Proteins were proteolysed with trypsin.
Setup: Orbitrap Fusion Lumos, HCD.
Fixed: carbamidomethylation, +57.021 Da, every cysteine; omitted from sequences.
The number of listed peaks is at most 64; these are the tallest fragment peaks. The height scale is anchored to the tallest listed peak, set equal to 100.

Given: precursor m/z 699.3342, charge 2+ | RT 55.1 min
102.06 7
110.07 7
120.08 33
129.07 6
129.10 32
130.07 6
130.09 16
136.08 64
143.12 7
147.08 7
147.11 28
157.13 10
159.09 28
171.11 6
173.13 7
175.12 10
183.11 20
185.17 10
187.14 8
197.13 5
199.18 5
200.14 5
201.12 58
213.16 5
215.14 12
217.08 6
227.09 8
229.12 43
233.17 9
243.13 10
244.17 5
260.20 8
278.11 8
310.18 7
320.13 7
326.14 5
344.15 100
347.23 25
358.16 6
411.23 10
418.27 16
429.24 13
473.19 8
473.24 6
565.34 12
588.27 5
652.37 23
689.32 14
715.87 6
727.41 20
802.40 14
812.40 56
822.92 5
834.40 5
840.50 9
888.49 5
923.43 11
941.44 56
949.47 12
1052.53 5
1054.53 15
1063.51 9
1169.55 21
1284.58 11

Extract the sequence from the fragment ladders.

With m/z 699.3342 and charge 2+, the precursor has a neutral mass of 1396.654 Da.

y ions read from the C-terminal end; the starting point is water plus a proton (19.018):
y1 147.11: +128.09 = K
y2 260.20: +113.09 = L/I
y3 347.23: +87.03 = S
y4 418.27: +71.04 = A
y5 565.34: +147.07 = F
y6 652.37: +87.03 = S
y7 812.40: +160.03 = C(+57.02)
y8 941.44: +129.04 = E
y9 1054.53: +113.09 = L/I
y10 1169.55: +115.02 = D
y11 1284.58: +115.03 = D
MH+ minus the last y ion: 113.08 = L/I

The b ions, taken from the N-terminus, build up from a proton (1.007):
b2 229.12: +228.11 = a mass that would fit D + L/I, or E + V, or M + P
b3 344.15: +115.03 = D

The matched peptide reads LDDLECSFASLK and has a calculated mass of 1396.654 Da. The steps do not tell L from I, so the letters chosen there are not shown by the ladders.

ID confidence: 99%
Peak annotations: b3+ at 344.15; a2+ at 201.12; y8+ at 941.44; y7+ at 812.40; b2+ at 229.12; imm(F) at 120.08; y1-H2O+ at 129.10; y1+ at 147.11; y3+ at 347.23; y6+ at 652.37; y10+ at 1169.55; y4+ at 418.27; y1-NH3+ at 130.09; y9+ at 1054.53; y5+ at 565.34; internal LE-CO at 215.14; y11+ at 1284.58; y8-H2O+ at 923.43; internal LE at 243.13; y2+ at 260.20; internal DDLE at 473.19; imm(E) at 102.06; internal DLE at 358.16; b3-H2O+ at 326.14